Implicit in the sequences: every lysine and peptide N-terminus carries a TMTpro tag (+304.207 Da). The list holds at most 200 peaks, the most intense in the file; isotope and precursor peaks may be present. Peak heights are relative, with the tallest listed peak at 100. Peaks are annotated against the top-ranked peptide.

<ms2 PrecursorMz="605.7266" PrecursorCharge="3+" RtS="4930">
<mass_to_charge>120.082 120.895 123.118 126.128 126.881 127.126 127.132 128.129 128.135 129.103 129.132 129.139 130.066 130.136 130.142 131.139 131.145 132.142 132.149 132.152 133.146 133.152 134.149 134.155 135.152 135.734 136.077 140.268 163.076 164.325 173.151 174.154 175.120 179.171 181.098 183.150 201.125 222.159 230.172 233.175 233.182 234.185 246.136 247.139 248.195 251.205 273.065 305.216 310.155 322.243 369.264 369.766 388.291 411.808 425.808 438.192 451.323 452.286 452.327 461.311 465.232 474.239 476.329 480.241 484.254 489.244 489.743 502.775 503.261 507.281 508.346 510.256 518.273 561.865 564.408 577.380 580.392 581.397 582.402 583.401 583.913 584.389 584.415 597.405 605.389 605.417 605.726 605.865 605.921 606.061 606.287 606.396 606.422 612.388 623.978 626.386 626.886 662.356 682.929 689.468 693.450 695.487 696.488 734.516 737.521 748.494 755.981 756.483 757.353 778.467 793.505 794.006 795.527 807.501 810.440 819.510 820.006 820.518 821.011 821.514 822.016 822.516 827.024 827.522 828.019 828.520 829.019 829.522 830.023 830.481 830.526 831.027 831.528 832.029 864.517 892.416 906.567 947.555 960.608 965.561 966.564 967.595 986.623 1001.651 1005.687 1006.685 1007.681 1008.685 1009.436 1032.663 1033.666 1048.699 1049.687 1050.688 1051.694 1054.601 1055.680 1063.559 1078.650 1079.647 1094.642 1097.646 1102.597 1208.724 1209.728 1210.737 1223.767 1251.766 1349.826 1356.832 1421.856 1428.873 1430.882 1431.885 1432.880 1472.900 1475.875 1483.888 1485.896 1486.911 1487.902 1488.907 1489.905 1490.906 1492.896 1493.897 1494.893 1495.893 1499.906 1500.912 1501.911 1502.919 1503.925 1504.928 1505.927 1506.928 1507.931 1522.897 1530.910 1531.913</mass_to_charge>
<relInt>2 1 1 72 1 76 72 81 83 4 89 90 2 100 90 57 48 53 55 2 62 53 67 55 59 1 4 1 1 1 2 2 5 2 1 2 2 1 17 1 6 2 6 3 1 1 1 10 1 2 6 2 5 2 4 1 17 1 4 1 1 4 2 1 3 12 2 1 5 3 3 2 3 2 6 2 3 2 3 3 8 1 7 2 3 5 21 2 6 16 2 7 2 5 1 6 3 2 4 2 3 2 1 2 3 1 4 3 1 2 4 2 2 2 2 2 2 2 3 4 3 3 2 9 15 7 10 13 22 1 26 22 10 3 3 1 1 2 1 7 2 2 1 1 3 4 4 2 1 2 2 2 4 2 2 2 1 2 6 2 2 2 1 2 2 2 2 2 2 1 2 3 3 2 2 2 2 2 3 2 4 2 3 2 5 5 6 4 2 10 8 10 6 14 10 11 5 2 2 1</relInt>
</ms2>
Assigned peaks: y1 (451.32), y2 (564.41), y3 (693.45), y4 (807.50), y5 (864.52), y6 (965.56), y7 (1078.65), b1 (737.52), b1^2 (369.26), b2^2 (425.81), b3^2 (476.33), b5^2 (561.87), b6 (1251.77), b6^2 (626.39), b7^2 (682.93), y6-H2O (947.56), a6 (1223.77), parent^3 (605.73), intact tag (305.22), reporter ion (126.13), reporter ion (127.13), reporter ion (127.13), reporter ion (128.13), reporter ion (128.14), reporter ion (129.13), reporter ion (129.14), reporter ion (130.14), reporter ion (130.14), reporter ion (131.14), reporter ion (131.15), reporter ion (132.14), reporter ion (132.15), reporter ion (132.15), reporter ion (133.15), reporter ion (133.15), reporter ion (134.15), reporter ion (134.16), reporter ion (135.15), b1^2+i (369.77), y1+i (452.33), parent^3+i (606.06), parent^3+2i (606.40), b6^2+i (626.89), y6+i (966.56), y7+i (1079.65)
Candidates, best first:
  KITGNELK (almost certain)
Elemental formula: C63[13C]21H146N14[15N]6O22; Theoretical neutral mass: 1814.1447 Da; Share of listed intensity explained: 71%; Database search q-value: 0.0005; Species: Mus musculus; Precursor neutral mass: 1814.158 Da

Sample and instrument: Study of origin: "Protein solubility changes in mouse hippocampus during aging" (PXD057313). The sample is from Mus musculus. Peptides were produced with trypsin as the protease. Instrument and fragmentation method: Orbitrap Exploris 480, HCD.